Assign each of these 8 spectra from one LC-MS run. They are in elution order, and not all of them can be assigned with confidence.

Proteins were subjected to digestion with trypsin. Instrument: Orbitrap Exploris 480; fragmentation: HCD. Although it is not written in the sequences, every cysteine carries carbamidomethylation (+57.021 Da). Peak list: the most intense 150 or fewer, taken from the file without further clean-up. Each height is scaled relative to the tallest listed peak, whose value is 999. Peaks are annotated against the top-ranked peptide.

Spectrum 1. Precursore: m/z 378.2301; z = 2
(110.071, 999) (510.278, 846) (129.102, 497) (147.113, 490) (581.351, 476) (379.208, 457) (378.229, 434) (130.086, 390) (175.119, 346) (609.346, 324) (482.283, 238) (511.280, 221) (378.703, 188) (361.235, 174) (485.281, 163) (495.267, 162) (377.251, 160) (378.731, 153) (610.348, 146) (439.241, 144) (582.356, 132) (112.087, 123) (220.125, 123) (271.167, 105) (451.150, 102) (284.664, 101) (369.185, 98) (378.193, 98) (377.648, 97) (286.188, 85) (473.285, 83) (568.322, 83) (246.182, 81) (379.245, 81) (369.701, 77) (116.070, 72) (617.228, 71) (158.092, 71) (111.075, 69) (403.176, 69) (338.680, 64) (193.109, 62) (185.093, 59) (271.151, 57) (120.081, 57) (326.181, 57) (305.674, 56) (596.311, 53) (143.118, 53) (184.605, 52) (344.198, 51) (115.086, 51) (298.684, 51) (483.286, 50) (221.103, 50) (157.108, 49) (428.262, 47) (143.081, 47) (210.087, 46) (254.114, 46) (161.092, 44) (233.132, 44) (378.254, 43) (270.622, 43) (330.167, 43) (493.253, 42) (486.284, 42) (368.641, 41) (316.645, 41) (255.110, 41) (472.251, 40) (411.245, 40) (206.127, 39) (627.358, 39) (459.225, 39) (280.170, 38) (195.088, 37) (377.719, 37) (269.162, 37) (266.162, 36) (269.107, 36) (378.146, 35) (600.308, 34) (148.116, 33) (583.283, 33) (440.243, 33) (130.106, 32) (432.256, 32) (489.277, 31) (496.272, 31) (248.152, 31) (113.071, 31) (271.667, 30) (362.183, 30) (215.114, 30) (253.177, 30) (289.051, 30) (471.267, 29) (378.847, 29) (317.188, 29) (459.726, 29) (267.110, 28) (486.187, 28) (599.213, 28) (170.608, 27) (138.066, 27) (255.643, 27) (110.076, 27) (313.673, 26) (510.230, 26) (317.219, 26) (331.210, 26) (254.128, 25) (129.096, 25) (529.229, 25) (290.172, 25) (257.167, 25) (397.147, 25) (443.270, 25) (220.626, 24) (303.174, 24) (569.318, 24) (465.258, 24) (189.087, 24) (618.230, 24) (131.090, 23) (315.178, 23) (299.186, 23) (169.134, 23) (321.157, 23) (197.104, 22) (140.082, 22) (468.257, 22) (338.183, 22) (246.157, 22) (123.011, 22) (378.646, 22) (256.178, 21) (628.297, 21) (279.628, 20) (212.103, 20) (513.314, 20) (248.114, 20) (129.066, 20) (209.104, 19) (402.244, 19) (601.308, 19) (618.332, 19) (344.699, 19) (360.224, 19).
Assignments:
112.087,imm(R-NH3)
129.102,y1-H2O
130.086,y1-NH3
130.106,y1-H2O 13C
131.090,y1-NH3 13C
147.113,y1
148.116,y1 13C
220.125,b4 2+
220.626,b4 2+ 13C
246.182,y2
254.128,b2-NH3
255.643,b5 2+
271.151,b2
317.219,y3
378.229,prec 2+
411.245,a4
439.241,b4
440.243,b4 13C
482.283,a5
483.286,a5 13C
493.253,b5-NH3
510.278,b5
511.280,b5 13C
581.351,a6
582.356,a6 13C
609.346,b6
610.348,b6 13C
Candidates, best first:
1. RNPAAVK (confidence 0.75)
Measured neutral mass: 754.446 Da

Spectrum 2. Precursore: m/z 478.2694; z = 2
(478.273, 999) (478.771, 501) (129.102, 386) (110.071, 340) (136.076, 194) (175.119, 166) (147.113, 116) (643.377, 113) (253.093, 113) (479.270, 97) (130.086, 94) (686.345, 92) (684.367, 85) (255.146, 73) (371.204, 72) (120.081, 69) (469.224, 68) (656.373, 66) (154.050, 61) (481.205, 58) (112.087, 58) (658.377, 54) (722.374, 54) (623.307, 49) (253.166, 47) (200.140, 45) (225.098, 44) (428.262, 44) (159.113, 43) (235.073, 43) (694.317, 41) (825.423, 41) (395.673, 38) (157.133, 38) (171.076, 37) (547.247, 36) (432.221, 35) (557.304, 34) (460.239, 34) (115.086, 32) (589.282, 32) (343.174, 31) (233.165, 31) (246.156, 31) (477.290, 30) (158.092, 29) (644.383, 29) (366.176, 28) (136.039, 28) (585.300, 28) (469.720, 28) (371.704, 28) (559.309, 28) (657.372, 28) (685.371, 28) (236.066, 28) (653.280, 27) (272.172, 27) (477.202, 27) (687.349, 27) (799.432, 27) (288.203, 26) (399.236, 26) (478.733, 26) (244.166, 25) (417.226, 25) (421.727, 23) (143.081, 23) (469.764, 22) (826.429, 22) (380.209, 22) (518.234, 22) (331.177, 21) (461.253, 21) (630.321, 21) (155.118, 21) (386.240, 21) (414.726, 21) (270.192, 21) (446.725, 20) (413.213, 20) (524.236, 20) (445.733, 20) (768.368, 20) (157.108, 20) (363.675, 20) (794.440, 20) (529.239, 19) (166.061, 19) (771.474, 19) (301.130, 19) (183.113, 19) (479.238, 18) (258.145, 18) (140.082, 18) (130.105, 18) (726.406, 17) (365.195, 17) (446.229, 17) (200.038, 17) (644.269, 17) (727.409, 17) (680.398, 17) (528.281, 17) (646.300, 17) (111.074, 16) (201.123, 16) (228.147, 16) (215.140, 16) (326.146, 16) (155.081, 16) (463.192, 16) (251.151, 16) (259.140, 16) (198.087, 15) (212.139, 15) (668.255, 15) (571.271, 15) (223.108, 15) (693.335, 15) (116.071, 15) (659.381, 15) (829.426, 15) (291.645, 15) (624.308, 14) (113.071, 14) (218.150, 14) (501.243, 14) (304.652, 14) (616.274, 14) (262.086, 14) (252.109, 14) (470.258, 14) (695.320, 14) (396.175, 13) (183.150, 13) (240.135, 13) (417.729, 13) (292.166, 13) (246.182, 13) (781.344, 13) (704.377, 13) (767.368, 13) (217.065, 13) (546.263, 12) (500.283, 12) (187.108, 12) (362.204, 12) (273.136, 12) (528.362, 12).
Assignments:
112.087,imm(R-NH3)
157.108,y1-H2O
158.092,y1-NH3
175.119,y1
253.166,b2-NH3
255.146,y2-NH3
270.192,b2
272.172,y2
399.236,b3
413.213,y7-NH3 2+
421.727,y7 2+
428.262,y4
478.273,prec 2+
478.771,prec 2+ 13C
479.270,prec 2+ 13C2
500.283,a4
528.281,b4
557.304,y5
585.300,b5
656.373,a6
657.372,a6 13C
684.367,b6
685.371,b6 13C
686.345,y6
687.349,y6 13C
825.423,y7-NH3
826.429,y7-NH3 13C
Candidates, best first:
1. IREEGVPR (confidence 0.99)
Mods: none
Molecular formula: C40H70N14O13
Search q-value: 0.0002
Measured neutral mass: 954.524 Da
Residues whose order the peaks leave open: none

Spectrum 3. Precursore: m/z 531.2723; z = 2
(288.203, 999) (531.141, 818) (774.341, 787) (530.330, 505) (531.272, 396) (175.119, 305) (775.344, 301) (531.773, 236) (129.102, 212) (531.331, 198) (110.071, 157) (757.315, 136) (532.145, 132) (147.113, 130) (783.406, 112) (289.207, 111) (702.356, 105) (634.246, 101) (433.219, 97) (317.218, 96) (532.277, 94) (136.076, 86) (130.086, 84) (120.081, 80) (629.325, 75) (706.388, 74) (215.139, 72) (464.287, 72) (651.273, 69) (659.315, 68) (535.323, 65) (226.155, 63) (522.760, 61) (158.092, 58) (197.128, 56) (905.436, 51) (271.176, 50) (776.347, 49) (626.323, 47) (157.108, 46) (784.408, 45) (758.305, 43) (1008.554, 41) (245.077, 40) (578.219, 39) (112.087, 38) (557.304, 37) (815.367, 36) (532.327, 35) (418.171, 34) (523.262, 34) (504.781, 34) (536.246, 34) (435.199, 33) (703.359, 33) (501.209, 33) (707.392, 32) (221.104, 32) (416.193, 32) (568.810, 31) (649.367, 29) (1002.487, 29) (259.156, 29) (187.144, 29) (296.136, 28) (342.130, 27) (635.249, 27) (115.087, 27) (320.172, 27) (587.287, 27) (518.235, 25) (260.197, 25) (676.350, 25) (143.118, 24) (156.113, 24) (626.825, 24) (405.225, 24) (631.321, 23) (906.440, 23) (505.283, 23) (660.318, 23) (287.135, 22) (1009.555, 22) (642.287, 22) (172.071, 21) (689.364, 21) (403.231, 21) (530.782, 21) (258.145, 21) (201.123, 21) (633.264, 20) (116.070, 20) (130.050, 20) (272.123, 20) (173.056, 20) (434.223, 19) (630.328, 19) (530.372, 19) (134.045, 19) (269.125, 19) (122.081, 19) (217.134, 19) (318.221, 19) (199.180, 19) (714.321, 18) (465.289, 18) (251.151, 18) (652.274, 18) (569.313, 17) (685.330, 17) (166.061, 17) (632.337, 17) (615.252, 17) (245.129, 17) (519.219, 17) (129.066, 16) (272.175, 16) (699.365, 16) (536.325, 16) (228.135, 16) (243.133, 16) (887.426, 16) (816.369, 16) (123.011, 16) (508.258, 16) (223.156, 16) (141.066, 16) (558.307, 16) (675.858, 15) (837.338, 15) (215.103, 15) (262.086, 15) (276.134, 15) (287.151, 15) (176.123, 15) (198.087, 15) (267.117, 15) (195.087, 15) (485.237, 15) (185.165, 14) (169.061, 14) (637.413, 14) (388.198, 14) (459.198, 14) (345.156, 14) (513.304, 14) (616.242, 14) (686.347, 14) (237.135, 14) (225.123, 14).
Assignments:
112.087,imm(R-NH3)
120.081,imm(F)
157.108,y1-H2O
158.092,y1-NH3
175.119,y1
176.123,y1 13C
245.077,int ED
271.176,y2-NH3
287.151,b2-NH3
288.203,y2
289.207,y2 13C
342.130,int PED
403.231,y3
405.225,a3
416.193,b3-NH3
433.219,b3
434.223,b3 13C
522.760,prec-NH3 2+
523.262,prec-NH3 2+ 13C
531.272,prec 2+
531.773,prec 2+ 13C
532.277,prec 2+ 13C2
629.325,y5
630.328,y5 13C
631.321,a5
642.287,b5-NH3
659.315,b5
660.318,b5 13C
757.315,b6-NH3
774.341,b6
775.344,b6 13C
776.347,b6 13C2
887.426,b7
905.436,y7
906.440,y7 13C
Candidates, best first:
1. RFEPEDIR (confidence 0.98)
Mods: none
Molecular formula: C46H72N14O15
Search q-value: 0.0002
Measured neutral mass: 1060.530 Da
Residues whose order the peaks leave open: F2-E3, P4-E5

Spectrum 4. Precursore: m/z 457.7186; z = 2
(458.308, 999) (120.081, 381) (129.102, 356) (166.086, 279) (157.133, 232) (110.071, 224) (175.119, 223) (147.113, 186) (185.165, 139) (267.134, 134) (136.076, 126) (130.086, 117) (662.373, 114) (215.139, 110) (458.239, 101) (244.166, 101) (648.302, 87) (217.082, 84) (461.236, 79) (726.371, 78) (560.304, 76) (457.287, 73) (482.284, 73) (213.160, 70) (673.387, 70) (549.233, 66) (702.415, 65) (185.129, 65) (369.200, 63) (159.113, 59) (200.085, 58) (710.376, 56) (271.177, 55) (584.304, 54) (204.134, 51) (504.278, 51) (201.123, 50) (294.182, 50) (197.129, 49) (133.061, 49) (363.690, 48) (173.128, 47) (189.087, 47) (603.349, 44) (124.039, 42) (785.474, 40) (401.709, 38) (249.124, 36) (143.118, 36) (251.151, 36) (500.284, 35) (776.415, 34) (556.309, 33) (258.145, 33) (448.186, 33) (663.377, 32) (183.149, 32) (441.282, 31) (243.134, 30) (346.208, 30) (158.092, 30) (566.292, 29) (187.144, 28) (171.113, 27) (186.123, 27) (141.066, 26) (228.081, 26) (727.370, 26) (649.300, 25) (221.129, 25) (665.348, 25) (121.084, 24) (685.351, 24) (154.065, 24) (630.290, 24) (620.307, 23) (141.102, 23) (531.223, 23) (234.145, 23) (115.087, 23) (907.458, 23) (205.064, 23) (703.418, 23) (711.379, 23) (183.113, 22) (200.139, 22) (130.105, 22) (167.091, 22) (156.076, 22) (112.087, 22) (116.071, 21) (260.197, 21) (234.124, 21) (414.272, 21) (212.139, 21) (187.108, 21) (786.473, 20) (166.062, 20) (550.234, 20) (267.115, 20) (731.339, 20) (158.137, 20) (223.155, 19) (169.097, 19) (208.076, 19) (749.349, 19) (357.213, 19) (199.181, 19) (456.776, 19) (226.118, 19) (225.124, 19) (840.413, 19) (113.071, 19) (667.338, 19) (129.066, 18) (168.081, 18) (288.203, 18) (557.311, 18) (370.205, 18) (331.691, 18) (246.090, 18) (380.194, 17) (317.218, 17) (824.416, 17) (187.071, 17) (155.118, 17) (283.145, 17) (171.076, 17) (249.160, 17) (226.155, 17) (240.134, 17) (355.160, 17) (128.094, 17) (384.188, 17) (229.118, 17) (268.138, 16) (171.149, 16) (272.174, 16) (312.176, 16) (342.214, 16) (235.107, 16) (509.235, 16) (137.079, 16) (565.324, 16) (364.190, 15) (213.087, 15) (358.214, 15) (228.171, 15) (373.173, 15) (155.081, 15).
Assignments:
120.081,imm(F)
121.084,imm(F) 13C
166.086,y1
167.091,y1 13C
212.139,b2-CH4SO
249.124,y2-H2O
267.134,y2
268.138,y2 13C
384.188,b4-CH4SO
448.186,b4
531.223,b5-H2O
549.233,b5
550.234,b5 13C
584.304,b6-CH4SO
620.307,a6
630.290,b6-H2O
648.302,b6
649.300,b6 13C
685.351,b7-CH4SO
731.339,b7-H2O
749.349,b7
Candidates, best first:
1. KM(ox)GDTVTF (confidence 0.98)
Mods: oxidation on M2
Molecular formula: C39H63N9O14S
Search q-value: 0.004
Measured neutral mass: 913.423 Da
Residues whose order the peaks leave open: K1-D4

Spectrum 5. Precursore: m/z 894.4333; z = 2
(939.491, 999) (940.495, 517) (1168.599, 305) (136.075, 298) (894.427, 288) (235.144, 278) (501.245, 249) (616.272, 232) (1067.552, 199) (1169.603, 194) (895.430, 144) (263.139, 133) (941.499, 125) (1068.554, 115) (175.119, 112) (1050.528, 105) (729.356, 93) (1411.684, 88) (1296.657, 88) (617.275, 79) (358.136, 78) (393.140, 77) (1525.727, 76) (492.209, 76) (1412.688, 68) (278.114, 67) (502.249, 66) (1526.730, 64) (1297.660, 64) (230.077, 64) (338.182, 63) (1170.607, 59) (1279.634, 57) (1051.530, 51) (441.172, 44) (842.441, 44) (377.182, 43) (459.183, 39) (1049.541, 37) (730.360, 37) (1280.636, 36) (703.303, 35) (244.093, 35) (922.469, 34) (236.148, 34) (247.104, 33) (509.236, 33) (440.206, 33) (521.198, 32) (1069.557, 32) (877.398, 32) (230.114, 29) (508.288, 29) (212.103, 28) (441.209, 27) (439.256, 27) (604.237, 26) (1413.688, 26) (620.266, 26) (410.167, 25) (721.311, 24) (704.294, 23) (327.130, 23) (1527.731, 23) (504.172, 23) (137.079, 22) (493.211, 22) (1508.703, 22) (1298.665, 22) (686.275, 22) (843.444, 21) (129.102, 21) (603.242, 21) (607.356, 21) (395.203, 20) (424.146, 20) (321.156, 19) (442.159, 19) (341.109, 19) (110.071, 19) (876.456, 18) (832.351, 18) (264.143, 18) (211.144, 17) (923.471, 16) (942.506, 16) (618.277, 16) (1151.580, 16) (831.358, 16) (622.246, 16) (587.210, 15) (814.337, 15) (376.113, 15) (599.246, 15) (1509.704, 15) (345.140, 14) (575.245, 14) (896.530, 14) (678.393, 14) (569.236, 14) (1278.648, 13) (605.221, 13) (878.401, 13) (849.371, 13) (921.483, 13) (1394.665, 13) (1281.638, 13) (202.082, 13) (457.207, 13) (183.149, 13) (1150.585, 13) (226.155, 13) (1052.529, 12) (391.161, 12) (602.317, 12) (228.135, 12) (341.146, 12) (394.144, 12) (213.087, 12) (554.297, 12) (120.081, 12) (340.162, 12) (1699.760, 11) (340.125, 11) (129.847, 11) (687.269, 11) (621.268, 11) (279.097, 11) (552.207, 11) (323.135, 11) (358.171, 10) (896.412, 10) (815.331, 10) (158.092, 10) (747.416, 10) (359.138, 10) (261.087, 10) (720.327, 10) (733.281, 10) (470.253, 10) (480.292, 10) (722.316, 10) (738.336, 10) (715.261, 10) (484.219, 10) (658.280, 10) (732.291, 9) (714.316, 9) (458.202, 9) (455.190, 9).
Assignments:
136.075,imm(Y)
137.079,imm(Y) 13C
158.092,y1-NH3
175.119,y1
183.149,int PL-CO
202.082,int ND-CO
211.144,int PL
212.103,int QT-H2O
230.077,int ND
230.114,int QT
235.144,a2
236.148,a2 13C
244.093,int DQ
263.139,b2
264.143,b2 13C
278.114,int YN
279.097,int DY
321.156,y2-NH3
327.130,int DQT-H2O
338.182,y2
340.162,int QTQ-H2O
345.140,int DQT
358.136,int NDQ
358.171,int QTQ
359.138,int NDQ 13C
377.182,b3
393.140,int YND
394.144,int YND 13C
439.256,int PLID
442.159,int DYY
459.183,int NDQT
470.253,y7 2+
484.219,y3-NH3
492.209,b4
493.211,b4 13C
501.245,y3
502.249,y3 13C
521.198,int YNDQ
599.246,y4-NH3
602.317,int PLIDY
603.242,b5-NH3
616.272,y4
617.275,y4 13C
618.277,y4 13C2
620.266,b5
621.268,b5 13C
703.303,b6-H2O
704.294,b6-NH3
721.311,b6
722.316,b6 13C
729.356,y5
730.360,y5 13C
831.358,b7-H2O
832.351,b7-NH3
842.441,y6
843.444,y6 13C
849.371,b7
894.427,prec 2+
921.483,y7-H2O
922.469,y7-NH3
923.471,y7-NH3 13C
939.491,y7
940.495,y7 13C
941.499,y7 13C2
942.506,y7 13C3
1049.541,y8-H2O
1050.528,y8-NH3
1051.530,y8-NH3 13C
1052.529,y8-NH3 13C2
1067.552,y8
1068.554,y8 13C
1069.557,y8 13C2
1150.585,y9-H2O
1151.580,y9-NH3
1168.599,y9
1169.603,y9 13C
1170.607,y9 13C2
1278.648,y10-H2O
1279.634,y10-NH3
1280.636,y10-NH3 13C
1281.638,y10-NH3 13C2
1296.657,y10
1297.660,y10 13C
1298.665,y10 13C2
1394.665,y11-NH3
1411.684,y11
1412.688,y11 13C
1413.688,y11 13C2
1508.703,y12-NH3
1509.704,y12-NH3 13C
1525.727,y12
1526.730,y12 13C
1527.731,y12 13C2
Candidates, best first:
1. VYNDQTQPLIDYYR (confidence 0.99)
Mods: none
Molecular formula: C81H118N20O26
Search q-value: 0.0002
Measured neutral mass: 1786.852 Da
Residues whose order the peaks leave open: V1-Y2

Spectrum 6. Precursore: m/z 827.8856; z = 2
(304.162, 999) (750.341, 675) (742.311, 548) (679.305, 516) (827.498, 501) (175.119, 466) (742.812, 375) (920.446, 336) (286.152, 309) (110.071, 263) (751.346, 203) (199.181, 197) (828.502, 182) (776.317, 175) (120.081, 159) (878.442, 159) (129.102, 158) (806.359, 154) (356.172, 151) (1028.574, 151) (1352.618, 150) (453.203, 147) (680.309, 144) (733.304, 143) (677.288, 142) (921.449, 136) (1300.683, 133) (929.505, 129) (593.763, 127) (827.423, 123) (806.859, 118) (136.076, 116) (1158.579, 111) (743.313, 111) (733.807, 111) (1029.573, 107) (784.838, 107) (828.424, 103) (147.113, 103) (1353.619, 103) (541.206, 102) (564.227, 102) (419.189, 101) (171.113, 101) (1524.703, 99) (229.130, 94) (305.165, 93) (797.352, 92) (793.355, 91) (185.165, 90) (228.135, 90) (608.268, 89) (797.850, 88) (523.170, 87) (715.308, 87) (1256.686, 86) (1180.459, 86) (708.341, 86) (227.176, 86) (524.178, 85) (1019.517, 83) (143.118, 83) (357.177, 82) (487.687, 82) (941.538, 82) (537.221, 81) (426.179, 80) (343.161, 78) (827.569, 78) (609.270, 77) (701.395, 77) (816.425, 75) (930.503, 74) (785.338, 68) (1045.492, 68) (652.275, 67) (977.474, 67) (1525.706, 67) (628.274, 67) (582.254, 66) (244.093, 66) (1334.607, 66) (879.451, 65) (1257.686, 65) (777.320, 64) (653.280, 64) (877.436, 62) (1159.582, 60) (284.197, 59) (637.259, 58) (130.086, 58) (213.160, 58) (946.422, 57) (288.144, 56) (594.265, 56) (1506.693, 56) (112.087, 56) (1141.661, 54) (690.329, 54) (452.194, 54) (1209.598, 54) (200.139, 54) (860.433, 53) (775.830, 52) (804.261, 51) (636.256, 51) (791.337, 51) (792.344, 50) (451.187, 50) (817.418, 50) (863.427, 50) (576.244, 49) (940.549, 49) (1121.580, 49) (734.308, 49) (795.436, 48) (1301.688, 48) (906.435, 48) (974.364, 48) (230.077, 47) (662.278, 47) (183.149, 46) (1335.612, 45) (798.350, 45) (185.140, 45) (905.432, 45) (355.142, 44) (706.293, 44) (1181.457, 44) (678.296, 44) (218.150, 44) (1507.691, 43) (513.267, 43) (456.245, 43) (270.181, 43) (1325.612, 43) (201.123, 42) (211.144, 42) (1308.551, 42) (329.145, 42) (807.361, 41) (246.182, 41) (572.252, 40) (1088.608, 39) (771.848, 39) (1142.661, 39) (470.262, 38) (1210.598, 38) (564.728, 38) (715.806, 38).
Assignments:
112.087,imm(R-NH3)
136.076,imm(Y)
175.119,y1
199.181,a2
227.176,b2
270.181,int LVG
284.197,b3
286.152,y2-H2O
304.162,y2
305.165,y2 13C
419.189,y3
523.170,b5
582.254,y4
636.256,b6
662.278,y5-NH3
677.288,y12-H2O 2+
679.305,y5
680.309,y5 13C
706.293,y13-NH3 2+
750.341,y6
751.346,y6 13C
863.427,y7
877.436,a9
905.432,b9
906.435,b9 13C
920.446,y8
921.449,y8 13C
1019.517,y9
Candidates, best first:
1. LLGADLVGIAPYDER and an iron(III) ion in place of three protons (+52.911 Da), position not fixed by the fragments (confidence 0.90)
Measured neutral mass: 1653.757 Da

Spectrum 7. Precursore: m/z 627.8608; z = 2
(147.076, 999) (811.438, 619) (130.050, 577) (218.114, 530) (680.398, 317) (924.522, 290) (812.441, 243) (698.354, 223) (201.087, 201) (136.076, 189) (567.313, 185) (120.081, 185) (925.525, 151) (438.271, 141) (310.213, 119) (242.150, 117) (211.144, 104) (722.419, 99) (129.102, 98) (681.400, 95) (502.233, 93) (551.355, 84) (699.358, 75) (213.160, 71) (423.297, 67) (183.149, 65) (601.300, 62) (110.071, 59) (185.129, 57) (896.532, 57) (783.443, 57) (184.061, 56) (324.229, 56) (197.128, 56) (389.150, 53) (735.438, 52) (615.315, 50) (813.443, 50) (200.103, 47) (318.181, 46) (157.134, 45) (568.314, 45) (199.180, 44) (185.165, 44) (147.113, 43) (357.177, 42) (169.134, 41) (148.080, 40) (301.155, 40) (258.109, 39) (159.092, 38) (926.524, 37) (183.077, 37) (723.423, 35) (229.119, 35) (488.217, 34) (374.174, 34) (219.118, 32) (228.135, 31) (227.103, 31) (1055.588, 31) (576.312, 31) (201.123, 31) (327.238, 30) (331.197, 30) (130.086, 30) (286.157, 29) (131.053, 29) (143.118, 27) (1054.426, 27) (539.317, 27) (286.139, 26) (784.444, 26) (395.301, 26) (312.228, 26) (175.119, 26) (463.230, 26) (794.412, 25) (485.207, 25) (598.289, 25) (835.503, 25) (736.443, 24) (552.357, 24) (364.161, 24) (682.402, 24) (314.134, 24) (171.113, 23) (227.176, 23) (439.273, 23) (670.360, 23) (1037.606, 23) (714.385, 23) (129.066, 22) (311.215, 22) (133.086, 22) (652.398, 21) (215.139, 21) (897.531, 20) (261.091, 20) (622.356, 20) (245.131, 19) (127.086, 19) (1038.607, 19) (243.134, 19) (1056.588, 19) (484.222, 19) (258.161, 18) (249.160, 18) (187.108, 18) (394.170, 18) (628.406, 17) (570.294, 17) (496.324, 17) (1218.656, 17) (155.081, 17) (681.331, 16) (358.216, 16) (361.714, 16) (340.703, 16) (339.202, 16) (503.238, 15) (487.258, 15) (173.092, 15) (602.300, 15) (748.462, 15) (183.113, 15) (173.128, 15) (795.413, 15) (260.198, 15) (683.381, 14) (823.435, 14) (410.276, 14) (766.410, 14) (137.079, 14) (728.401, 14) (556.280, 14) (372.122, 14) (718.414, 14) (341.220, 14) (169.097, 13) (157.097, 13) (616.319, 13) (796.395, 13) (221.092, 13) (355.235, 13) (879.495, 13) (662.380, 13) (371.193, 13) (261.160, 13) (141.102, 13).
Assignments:
129.066,y1-H2O
130.050,y1-NH3
131.053,y1-NH3 13C
147.076,y1
148.080,y1 13C
157.134,int LA-CO
183.149,a2
185.129,int LA
185.165,int IV-CO
199.180,int IL-CO
200.103,y2-H2O
201.087,y2-NH3
211.144,b2
213.160,int IV
218.114,y2
219.118,y2 13C
227.176,int IL
228.135,int VQ
245.131,int MI
258.109,int QE
261.091,int EM
310.213,int PIV
311.215,int PIV 13C
324.229,b3
331.197,y3
341.220,int IVQ
357.177,int VQE
358.216,int MIL
374.174,int EMI
389.150,int QEM
395.301,a4
423.297,b4
438.271,int PIVQ
439.273,int PIVQ 13C
487.258,int EMIL
488.217,int VQEM
502.233,int QEMI
503.238,int QEMI 13C
551.355,b5
552.357,b5 13C
567.313,int PIVQE
568.314,int PIVQE 13C
680.398,b6
681.400,b6 13C
682.402,b6 13C2
698.354,int PIVQEM
699.358,int PIVQEM 13C
783.443,a7
784.444,a7 13C
794.412,b7-NH3
795.413,b7-NH3 13C
811.438,b7
812.441,b7 13C
813.443,b7 13C2
896.532,a8
897.531,a8 13C
924.522,b8
925.525,b8 13C
926.524,b8 13C2
1037.606,b9
1038.607,b9 13C
Candidates, best first:
1. IPIVQEMILAQ (confidence 0.99)
Mods: none
Molecular formula: C57H99N13O16S
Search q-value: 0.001
Measured neutral mass: 1253.707 Da
Residues whose order the peaks leave open: I1-P2

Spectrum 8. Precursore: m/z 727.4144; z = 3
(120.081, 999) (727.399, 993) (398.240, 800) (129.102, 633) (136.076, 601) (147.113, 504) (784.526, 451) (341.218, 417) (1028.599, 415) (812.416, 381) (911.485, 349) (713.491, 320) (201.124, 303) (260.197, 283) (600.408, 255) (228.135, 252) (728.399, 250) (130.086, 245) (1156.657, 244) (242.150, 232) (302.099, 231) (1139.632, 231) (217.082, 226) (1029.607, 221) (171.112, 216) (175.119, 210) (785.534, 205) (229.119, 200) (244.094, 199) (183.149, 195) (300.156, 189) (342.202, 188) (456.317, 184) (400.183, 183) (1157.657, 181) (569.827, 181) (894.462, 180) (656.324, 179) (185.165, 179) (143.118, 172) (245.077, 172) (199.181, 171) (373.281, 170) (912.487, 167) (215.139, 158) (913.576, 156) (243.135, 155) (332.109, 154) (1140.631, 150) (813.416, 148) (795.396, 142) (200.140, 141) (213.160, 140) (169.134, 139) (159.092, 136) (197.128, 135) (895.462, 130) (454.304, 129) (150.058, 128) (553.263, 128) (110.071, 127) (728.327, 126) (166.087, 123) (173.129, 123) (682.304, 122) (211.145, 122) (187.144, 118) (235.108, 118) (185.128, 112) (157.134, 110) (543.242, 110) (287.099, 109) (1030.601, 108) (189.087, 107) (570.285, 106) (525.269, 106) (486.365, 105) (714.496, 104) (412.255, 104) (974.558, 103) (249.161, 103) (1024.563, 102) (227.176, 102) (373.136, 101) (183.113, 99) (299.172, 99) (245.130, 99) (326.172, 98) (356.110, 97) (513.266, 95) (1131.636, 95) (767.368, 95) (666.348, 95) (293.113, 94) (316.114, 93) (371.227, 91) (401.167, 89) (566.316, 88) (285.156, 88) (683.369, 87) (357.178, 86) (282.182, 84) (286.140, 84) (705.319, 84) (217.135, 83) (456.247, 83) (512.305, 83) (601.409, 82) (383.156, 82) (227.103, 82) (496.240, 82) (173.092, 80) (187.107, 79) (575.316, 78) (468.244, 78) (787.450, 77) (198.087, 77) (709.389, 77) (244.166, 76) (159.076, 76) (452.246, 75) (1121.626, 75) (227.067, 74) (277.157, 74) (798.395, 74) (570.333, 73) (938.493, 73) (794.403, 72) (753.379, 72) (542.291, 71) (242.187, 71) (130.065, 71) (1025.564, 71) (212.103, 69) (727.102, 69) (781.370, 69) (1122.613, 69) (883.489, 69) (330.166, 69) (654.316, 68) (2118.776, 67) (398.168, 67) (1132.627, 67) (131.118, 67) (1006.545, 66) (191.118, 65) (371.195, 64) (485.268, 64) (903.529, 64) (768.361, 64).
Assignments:
129.102,y1-H2O
130.086,y1-NH3
143.118,a2
147.113,y1
171.112,b2
187.144,y3 2+
242.187,y2-H2O
260.197,y2
285.156,int NLG
286.140,b3
287.099,int GN(deam)N
299.172,int ALN
300.156,int GLE
316.114,int DEA
341.218,int VIQ
342.202,int LEV
357.178,int IQD
373.136,int QDE
373.281,y3
383.156,b4-NH3
398.240,int NLGL
400.183,b4
412.255,int ALNI
454.304,int LNII
456.247,int VIQD
485.268,a5
486.365,y4
496.240,b5-NH3
513.266,b5
542.291,a6
553.263,b6-NH3
569.827,y10-H2O 2+
570.285,b6
570.333,y10-H2O 2+ 13C
600.408,y5
601.409,y5 13C
666.348,b7-NH3
683.369,b7
713.491,y6
714.496,y6 13C
784.526,y7
785.534,y7 13C
794.403,b8-H2O
795.396,b8-NH3
812.416,b8
813.416,b8 13C
883.489,a9
894.462,b9-NH3
895.462,b9-NH3 13C
911.485,b9
912.487,b9 13C
913.576,y8
1024.563,b10
1025.564,b10 13C
1028.599,y9
1029.607,y9 13C
1139.632,y10-NH3
1140.631,y10-NH3 13C
1156.657,y10
1157.657,y10 13C
Candidates, best first:
1. IGN(deam)NLGLEVIQDEALNIIIK (confidence 0.65)
2. IGNN(deam)LGLEVIQDEALNIIIK (confidence 0.30)
Same sequence; the site is what is uncertain.
Measured neutral mass: 2179.221 Da